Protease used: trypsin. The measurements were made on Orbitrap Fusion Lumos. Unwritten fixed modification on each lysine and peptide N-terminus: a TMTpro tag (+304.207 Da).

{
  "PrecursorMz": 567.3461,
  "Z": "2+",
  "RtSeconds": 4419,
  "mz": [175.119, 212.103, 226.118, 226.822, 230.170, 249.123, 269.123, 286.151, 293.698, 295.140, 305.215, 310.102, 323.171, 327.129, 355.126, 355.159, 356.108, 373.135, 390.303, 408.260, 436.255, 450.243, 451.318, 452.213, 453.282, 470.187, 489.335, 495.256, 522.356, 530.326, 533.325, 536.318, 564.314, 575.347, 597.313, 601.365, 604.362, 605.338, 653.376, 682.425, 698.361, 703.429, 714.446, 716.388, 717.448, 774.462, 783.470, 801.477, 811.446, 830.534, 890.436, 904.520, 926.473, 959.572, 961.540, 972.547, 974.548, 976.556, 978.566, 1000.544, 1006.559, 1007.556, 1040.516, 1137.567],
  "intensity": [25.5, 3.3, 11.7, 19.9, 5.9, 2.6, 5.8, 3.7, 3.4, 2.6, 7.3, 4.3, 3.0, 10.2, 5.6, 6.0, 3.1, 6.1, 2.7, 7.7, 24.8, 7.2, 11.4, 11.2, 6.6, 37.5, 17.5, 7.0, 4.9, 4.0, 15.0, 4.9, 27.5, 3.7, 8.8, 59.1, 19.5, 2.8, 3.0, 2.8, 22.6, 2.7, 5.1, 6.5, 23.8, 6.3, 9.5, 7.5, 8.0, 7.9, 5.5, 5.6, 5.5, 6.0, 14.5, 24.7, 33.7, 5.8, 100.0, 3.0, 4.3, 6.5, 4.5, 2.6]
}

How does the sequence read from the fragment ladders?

The precursor, m/z 567.3461 with charge state 2+, has neutral mass 1132.678 Da.

Reading the y ions from the C-terminus, with water plus a proton (19.018) as the start:
y1 175.119: +156.101 = R
y 530.326: +355.207 = an unresolved gap
y 601.365: +71.039 = A
y 716.388: +115.023 = D
Subtracting the last y ion from MH+: 417.30 = L/I with the terminal +304.21

Starting from a proton (1.007), the b series reads from the N-terminus:
b2 533.325: +532.318 = maybe D + L/I, or E + V, or M + P, after taking off the terminal +304.21; order not shown
b3 604.362: +71.037 = A
b4 717.448: +113.086 = L/I
b5 830.534: +113.086 = L/I
b6 959.572: +129.038 = E
Delta mass, final b ion to full peptide (MH+ minus water): 156.10 = R

The matched peptide reads LDALLER and has a calculated mass of 1132.678 Da. The steps do not tell L from I, so the letters chosen there are not shown by the ladders.

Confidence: firm
Ions assigned: {"175.12": "y1", "286.15": "y2-H2O", "305.22": "intact tag", "390.30": "a1", "530.33": "y4", "533.33": "b2", "601.37": "y5", "604.36": "b3", "716.39": "y6", "717.45": "b4", "830.53": "b5", "959.57": "b6"}